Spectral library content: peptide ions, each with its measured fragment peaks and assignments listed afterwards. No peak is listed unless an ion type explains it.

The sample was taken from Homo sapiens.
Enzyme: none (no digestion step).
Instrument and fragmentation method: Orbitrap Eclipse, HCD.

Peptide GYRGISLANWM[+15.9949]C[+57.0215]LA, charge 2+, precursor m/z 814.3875
133.041 13 imm(C(cam))
136.074 7 imm(Y)
159.090 46 imm(W)
203.138 8 y2
246.125 47 internal C[+57.0215]L-CO
274.121 25 internal C[+57.0215]L
301.127 8 internal NW
308.074 16 internal M[+15.9949]C[+57.0215]
334.120 9 internal WM[+15.9949]
363.169 19 y3
377.191 15 b3
421.157 13 internal M[+15.9949]C[+57.0215]L
434.217 9 b4
510.206 10 y4
547.299 27 b5
551.280 8 b10-NH3²⁺
559.789 14 b10²⁺
624.797 12 b11-NH3²⁺
633.305 9 b11²⁺
634.327 18 b6
704.815 10 b12-NH3²⁺
719.414 22 a7
747.407 37 b7
818.449 53 b8
904.494 17 a9
932.492 100 b9
1090.575 44 a10
1118.567 40 b10
1201.602 20 b11-CH4SO
1265.601 40 b11
P(correct): 0.99

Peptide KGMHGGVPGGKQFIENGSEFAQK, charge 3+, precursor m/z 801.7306
120.081 20 imm(F)
129.103 44 y1-H2O
147.112 10 y1
186.125 11 b2
257.164 11 y2-H2O
258.147 20 y2-NH3
275.173 9 y2
340.202 24 internal PGGK
346.215 13 y3
351.180 13 internal HGGV
454.226 24 b4
468.264 9 internal PGGKQ
493.281 19 y4
558.801 19 b12-H2O²⁺
559.293 16 b12-NH3²⁺
567.802 30 b12²⁺
639.346 27 a7
641.337 23 b13²⁺
649.323 10 b7-H2O
667.343 100 b7
697.876 17 b14²⁺
762.391 11 b15²⁺
762.897 17 b15²⁺ iso1
766.380 25 y7
796.065 23 p-NH3³⁺
860.426 10 b10-H2O
868.950 15 y16²⁺
878.447 22 b10
880.424 21 y8
1006.547 21 b11
1009.481 33 y9
1122.556 25 y10
1129.554 12 y22-NH3²⁺
1269.618 22 y11
1270.621 30 y11 iso1
P(correct): 0.99

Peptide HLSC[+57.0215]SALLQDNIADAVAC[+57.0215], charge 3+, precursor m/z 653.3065
133.041 13 imm(C(cam))
179.046 100 y1
223.156 10 a2
250.084 86 y2
251.149 18 b2
357.175 13 internal LQD
638.268 9 b6-H2O
656.279 31 b6
676.831 33 b12²⁺
769.365 64 b7
882.455 35 b8
1010.501 11 b9
1239.583 22 b11
P(correct): 0.99

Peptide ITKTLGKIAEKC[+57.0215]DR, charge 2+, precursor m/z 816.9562
175.117 38 y1
186.122 34 internal GK
187.143 12 a2
212.137 16 internal TK-H2O
230.149 35 internal TK
400.255 12 internal KTLG
426.267 17 b4-H2O
444.281 26 b4
578.267 24 y4
709.893 23 y12²⁺
778.355 39 y6
808.461 17 p-NH3²⁺
891.436 54 y7
1059.530 13 y9-NH3
1076.554 100 y9
1189.616 38 y10
1290.678 51 y11
P(correct): 0.99